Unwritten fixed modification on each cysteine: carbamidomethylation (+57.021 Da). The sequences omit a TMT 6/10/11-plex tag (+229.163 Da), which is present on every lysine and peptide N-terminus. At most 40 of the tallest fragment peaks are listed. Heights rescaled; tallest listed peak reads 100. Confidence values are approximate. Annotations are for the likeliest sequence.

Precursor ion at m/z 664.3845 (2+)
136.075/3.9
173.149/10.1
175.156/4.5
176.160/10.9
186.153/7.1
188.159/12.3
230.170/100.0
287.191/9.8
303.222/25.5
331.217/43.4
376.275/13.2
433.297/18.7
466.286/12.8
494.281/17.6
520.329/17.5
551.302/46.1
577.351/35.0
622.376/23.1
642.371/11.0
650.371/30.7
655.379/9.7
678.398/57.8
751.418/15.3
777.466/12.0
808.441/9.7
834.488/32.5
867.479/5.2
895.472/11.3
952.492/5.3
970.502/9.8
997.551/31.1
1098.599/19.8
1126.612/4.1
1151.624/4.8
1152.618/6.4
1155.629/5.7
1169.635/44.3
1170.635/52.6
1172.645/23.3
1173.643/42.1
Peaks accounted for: immonium Y 136.075 | cleaved tag 230.170 | a1+ 303.222 | b1+ 331.217 | y1+ 376.275 | y2+ 433.297 | a2+ 466.286 | b2+ 494.281 | y3+ 520.329 | b3+ 551.302 | y4+ 577.351 | a4+ 622.376 | b4+ 650.371 | parent-H2O++ 655.379 | y5+ 678.398 | b5+ 751.418 | y6+ 777.466 | b6+ 808.441 | y7+ 834.488 | a7+ 867.479 | b7+ 895.472 | b8+ 952.492 | y8+ 997.551
ID: TYGVTGSGK (firm, 99%)
Mods: only the fixed ones | Formula: C53[13C]8H100N12[15N]2O18 | Calculated mass: 1326.7549 Da | Error: -0.3 ppm | Intensity explained: 67% | Bond coverage: 8 of 8 | Organism: Drosophila melanogaster | Order not fixed by the main ion series: none

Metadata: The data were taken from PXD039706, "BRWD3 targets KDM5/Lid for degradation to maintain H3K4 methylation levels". Sample from Drosophila melanogaster. Sample conditions: material: embryos; time: 18-24 h after egg laying; extract: anti-HA immunoprecipitation; mixed conditions: BRWD3-HA IP and Oregon-R control IP, 3 replicates each. Digested with trypsin. The peptide ions were fragmented by HCD; the mass spectrometer was Orbitrap Fusion.